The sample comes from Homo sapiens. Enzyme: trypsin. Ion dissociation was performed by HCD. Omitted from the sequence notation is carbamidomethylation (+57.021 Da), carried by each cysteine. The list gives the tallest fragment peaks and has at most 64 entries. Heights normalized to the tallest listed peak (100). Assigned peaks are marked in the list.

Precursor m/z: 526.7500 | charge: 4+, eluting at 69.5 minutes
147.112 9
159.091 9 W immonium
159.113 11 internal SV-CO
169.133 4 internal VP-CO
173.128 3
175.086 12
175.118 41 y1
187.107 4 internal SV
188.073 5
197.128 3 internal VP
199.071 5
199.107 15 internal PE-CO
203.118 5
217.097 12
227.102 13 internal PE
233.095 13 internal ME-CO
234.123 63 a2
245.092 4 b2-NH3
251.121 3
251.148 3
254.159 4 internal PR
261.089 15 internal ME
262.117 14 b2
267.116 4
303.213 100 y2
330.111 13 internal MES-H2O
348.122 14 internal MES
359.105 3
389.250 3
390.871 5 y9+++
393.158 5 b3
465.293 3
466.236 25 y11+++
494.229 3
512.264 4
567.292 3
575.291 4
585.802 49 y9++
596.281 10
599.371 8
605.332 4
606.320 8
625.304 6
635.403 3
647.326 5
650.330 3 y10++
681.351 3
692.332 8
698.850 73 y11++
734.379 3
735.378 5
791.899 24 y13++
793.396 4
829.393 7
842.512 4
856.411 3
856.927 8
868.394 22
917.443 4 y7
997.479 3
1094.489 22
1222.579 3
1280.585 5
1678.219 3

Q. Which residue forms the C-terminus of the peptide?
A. Arginine (R)

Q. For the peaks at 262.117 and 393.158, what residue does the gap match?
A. Difference 131.041, in line with methionine (M) (residue mass 131.040).

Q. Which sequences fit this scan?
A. NFMESVPEPRPSEWDKR (0.90)

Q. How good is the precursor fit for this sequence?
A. Calc. m/z 526.7534, error -6.4 ppm.